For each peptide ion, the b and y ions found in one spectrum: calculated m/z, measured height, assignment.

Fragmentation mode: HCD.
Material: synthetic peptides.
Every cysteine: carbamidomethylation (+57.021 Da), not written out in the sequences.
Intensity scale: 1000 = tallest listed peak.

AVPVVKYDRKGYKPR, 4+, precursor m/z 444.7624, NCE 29
171.113 [90] <b2>
175.119 [10] <y1>
272.172 [20] <y2>
437.582 [20] <y10³⁺>
452.777 [30] <y7²⁺>
470.605 [100] <y11³⁺>
503.628 [90] <y12³⁺>
510.291 [10] <y8²⁺>
535.979 [1000] <y13³⁺>
591.823 [70] <y9²⁺>
655.870 [80] <y10²⁺>
705.404 [160] <y11²⁺>
754.938 [40] <y12²⁺>

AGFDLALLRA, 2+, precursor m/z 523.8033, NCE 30
129.066 [70] <b2>
246.156 [140] <y2>
276.134 [110] <b3>
328.726 [20] <y6²⁺>
359.240 [200] <y3>
391.161 [280] <b4>
472.324 [490] <y4>
479.279 [20] <b9²⁺>
504.245 [60] <b5>
543.361 [1000] <y5>
575.282 [40] <b6>
656.445 [530] <y6>
771.472 [650] <y7>
918.541 [70] <y8>
975.562 [110] <y9>

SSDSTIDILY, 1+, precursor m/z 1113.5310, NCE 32
175.071 [162] <b2>
182.081 [25] <y1>
290.098 [888] <b3>
295.165 [162] <y2>
377.130 [425] <b4>
478.178 [450] <b5>
591.262 [300] <b6>
706.289 [1000] <b7>
819.373 [250] <b8>
932.457 [38] <b9>

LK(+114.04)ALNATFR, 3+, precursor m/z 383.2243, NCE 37
175.119 [930] <y1>
212.121 [20] <y3²⁺>
322.187 [1000] <y2>
356.229 [100] <b2>
423.235 [780] <y3>
427.266 [400] <b3>
494.272 [510] <y4>
540.350 [90] <b4>
608.315 [250] <y5>
721.399 [60] <y6>
792.436 [80] <y7>

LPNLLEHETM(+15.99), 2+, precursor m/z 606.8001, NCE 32
166.053 [910] <y1>
211.144 [210] <b2>
267.101 [280] <y2>
325.187 [310] <b3>
396.144 [80] <y3>
409.232 [40] <b7²⁺>
438.271 [130] <b4>
533.202 [290] <y4>
550.258 [1000] <y9²⁺>
662.245 [180] <y5>
775.329 [320] <y6>
817.457 [70] <b7>
888.413 [200] <y7>
946.499 [90] <b8>
1002.456 [360] <y8>
1047.547 [50] <b9>
1099.509 [120] <y9>

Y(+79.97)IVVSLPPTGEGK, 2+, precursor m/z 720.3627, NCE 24
204.134 [20] <y2>
357.121 [230] <b2>
456.189 [470] <b3>
542.306 [20] <y11²⁺>
555.258 [220] <b4>
588.299 [30] <y6>
642.290 [60] <b5>
685.352 [1000] <y7>
755.374 [100] <b6>
798.436 [160] <y8>
885.468 [640] <y9>
984.536 [400] <y10>
1083.604 [120] <y11>

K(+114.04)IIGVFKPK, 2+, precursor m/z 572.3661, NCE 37
147.113 [200] <y1>
244.166 [1000] <y2>
260.168 [20] <y4²⁺>
356.229 [190] <b2>
372.261 [220] <y3>
451.297 [30] <y8²⁺>
469.313 [200] <b3>
519.329 [160] <y4>
526.335 [30] <b4>
618.397 [40] <y5>
625.403 [100] <b5>
675.419 [450] <y6>
772.472 [30] <b6>
788.503 [770] <y7>
901.587 [180] <y8>